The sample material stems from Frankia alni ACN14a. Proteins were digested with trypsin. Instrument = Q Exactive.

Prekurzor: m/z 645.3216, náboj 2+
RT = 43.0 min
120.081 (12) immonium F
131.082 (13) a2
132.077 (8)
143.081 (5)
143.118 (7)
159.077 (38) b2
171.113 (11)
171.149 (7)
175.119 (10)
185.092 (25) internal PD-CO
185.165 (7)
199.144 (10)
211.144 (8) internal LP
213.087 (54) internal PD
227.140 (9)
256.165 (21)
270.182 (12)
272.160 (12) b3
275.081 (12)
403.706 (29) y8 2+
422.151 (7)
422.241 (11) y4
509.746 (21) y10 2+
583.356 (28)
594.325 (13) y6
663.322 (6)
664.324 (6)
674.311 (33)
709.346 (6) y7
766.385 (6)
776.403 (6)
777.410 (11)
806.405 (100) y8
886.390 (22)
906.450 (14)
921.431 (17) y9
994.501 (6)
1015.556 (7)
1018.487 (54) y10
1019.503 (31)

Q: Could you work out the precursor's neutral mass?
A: 1288.629 Da, which is the difference m/z − 1.00728 multiplied by 2.

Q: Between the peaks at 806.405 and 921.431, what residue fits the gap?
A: With a residue mass of 115.027, aspartate (D) matches the gap of 115.026.

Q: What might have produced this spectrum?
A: SALPDPDTAFGAK (confident)

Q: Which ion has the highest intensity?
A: m/z 806.405 is due to y8, that is, the last 8 residues (PDTAFGAK), charge 1+.

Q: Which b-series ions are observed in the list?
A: b2 and b3.

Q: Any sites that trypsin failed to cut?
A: None were missed.

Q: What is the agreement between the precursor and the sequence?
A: Error in ppm: -1.0 (calculated m/z 645.3222).